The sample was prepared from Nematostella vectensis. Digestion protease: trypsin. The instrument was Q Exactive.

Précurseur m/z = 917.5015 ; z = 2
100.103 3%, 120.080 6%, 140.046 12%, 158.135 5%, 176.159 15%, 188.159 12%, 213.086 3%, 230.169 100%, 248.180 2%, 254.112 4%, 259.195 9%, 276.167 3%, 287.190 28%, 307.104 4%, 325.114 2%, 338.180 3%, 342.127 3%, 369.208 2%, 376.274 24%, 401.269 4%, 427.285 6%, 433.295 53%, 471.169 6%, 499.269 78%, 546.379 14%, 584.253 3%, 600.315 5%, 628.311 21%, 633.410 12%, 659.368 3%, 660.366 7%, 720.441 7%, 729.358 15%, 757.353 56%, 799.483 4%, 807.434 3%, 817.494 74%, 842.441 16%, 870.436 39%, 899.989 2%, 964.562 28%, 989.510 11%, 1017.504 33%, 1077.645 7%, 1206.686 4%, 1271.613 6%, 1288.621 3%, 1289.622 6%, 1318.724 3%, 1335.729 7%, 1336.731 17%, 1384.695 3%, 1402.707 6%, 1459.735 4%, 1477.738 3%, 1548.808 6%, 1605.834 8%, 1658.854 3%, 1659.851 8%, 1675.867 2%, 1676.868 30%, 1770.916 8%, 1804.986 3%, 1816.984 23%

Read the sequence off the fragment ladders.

Converting the precursor at m/z 917.5015 (2+) to neutral mass gives 1832.988 Da.

Reading the y ions from the C-terminus, with water plus a proton (19.018) as the start:
y1 376.274: +357.256 = K(+229.16)
y2 433.295: +57.021 = G
y3 546.379: +113.084 = L/I
y4 633.410: +87.031 = S
y5 720.441: +87.031 = S
y6 817.494: +97.053 = P
y7 964.562: +147.068 = F
y8 1077.645: +113.083 = L/I
y9 1206.686: +129.041 = E
y10 1335.729: +129.043 = E
Remaining mass between the last y ion and MH+: 498.27 = unidentified residues

Here is the b series, read from the N-terminus and starting from a proton (1.007):
b1 287.190: +286.183 = G with the terminal +229.16
b3 499.269: +212.079 = a gap that fits D + P (order open)
b4 628.311: +129.042 = E
b5 757.353: +129.042 = E
b6 870.436: +113.083 = L/I
b7 1017.504: +147.068 = F
b ion 1288.621: +271.117 = a gap that fits D + R (order open)
What is left from the last b ion to MH+ less water: 527.36 = unidentified residues

Result: (+229.16)-G<gap 212.079>EELFPSSLGK(+229.16), incomplete where a mass is shown. L is written for L/I.

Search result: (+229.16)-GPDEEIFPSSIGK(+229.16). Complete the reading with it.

- PD: calculated 212.080, observed 212.079
Total: 1832.993 Da calculated, 1832.988 Da from the precursor.

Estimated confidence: 0.99
Marked peaks: 120.08 is F immonium, 213.09 is internal PD, 230.17 is intact tag, 259.20 is a1, 287.19 is b1, 342.13 is internal PDE, 376.27 is y1, 433.30 is y2, 471.17 is internal PDEE, 499.27 is b3, 546.38 is y3, 584.25 is internal PDEEI, 600.32 is a4, 628.31 is b4, 633.41 is y4, 659.37 is y10-H2O++, 720.44 is y5, 729.36 is a5, 757.35 is b5, 799.48 is y6-H2O, 817.49 is y6, 842.44 is a6, 870.44 is b6, 964.56 is y7, 989.51 is a7, 1017.50 is b7, 1077.65 is y8, 1206.69 is y9, 1288.62 is b10, 1335.73 is y10